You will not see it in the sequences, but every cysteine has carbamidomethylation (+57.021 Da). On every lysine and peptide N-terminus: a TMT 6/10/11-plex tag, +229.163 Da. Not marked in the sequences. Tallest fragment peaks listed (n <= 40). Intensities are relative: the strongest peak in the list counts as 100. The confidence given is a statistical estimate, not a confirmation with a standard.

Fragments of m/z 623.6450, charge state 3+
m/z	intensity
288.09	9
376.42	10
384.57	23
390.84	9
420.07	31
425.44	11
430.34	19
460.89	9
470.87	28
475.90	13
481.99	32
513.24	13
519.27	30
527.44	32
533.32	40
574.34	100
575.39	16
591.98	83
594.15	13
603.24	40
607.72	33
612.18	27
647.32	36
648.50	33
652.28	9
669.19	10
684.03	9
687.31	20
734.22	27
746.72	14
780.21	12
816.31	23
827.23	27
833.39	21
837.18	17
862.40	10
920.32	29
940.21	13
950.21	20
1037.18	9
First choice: M[+15.9949]FQQCLELPSQSR
ID confidence: near certain, 99%
Precursor mass error: +0.4 ppm; Explained intensity: 34%; Bond coverage: 7 of 12; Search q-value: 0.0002; Source protein: Nck-associated protein 1 (NCKAP1, Q9Y2A7); Residues: 552-564; Protein's organism: Homo sapiens; Neutral mass: 1867.913 Da; Order taken from the database: F2-Q3, P9-R13
Peaks accounted for: 574.34 is y5 | 687.31 is y6 | 816.31 is y7 | 746.72 is y12++ | 652.28 is b3 | 780.21 is b4 | 940.21 is b5 | 527.44 is b6++ | 591.98 is b7++ | 575.39 is y5 iso1

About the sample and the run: Source organism: Homo sapiens. Experimental condition: run type: fraction series; material: hiPSC-derived pancreatic endocrine cells and adult pancreatic islets (mixed in TMT pool); extract: basic pH reversed-phase peptide fraction. The peptides come from proteins digested with trypsin. Tandem mass spectra were obtained on Orbitrap Fusion by means of CID fragmentation. MS2 resolution: low (0.5 m/z tolerance).